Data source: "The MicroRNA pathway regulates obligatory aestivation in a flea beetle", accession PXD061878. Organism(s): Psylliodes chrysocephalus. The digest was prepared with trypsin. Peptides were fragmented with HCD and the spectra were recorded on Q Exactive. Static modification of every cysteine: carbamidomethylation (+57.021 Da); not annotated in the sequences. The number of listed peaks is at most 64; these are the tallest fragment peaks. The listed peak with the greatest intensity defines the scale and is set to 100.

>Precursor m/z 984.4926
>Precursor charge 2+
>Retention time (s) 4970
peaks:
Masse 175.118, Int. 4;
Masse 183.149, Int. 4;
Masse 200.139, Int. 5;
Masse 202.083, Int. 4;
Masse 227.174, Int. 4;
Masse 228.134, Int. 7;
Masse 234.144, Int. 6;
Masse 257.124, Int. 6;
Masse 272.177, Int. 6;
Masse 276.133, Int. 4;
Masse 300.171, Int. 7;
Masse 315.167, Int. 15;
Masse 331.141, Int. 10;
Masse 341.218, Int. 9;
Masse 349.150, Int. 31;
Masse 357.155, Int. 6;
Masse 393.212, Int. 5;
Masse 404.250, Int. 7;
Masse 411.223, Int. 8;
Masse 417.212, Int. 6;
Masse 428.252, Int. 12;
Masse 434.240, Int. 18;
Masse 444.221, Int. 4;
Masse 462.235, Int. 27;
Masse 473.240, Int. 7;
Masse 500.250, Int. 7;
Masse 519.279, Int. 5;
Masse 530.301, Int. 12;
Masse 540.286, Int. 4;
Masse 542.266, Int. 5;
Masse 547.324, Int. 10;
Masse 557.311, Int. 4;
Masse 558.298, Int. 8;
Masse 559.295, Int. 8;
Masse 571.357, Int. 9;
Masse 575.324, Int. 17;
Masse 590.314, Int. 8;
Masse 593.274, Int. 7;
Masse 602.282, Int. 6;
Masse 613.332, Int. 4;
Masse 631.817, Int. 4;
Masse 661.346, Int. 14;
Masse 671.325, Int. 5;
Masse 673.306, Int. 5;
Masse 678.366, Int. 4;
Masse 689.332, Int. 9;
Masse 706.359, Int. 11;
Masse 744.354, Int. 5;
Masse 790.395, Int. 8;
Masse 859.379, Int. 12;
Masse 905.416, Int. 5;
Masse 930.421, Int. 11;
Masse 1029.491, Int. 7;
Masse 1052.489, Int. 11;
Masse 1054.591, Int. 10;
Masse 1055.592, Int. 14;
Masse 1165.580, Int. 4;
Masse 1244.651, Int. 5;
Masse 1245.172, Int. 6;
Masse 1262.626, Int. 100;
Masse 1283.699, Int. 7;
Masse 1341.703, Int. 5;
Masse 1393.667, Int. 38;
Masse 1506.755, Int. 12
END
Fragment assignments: y2 +SK = 234.144, y4 +AV = 404.250, y5 +D = 519.279, y6 +A = 590.314, y7 +A = 661.346, y8 +E = 790.395, y9 +D = 905.416, y10 +F = 1052.489, y11 +I = 1165.580, y12 +P = 1262.626, y12²⁺ = 631.817, y13 +M = 1393.667, y14 +L = 1506.755, b3 +FSN = 349.150, b4 +L = 462.235, b5 +L = 575.324, b6 +M = 706.359, b3-H2O = 331.141, b4-H2O = 444.221, b5-H2O = 557.311, b5-NH3 = 558.298, b6-NH3 = 689.332, a4 = 434.240, a5 = 547.324, a6 = 678.366, int(NL-CO) = 200.139, int(SN) = 202.083, int(LL) = 227.174, int(NL) = 228.134, int(SNL) = 315.167, int(NLL) = 341.218, int(SNLL) = 428.252, int(PIFD) = 473.240, int(PIFDE) = 602.282
Likeliest peptide: FSNLLMPIFDEAADAVSK
Estimated confidence: 99%
Mods: none
Chemical formula: C89H138N20O28S
Calculated monoisotopic mass: 1966.9710 Da
Share of listed intensity explained: 68%
Protein match: Thioredoxin domain-containing protein (PSYICH_LOCUS3985, A0A9P0CIT8)
Residues: 61-78
Species: Psylliodes chrysocephalus
Precursor neutral mass: 1966.971 Da
Order taken from the database: F1-N3, A15-V16, S17-K18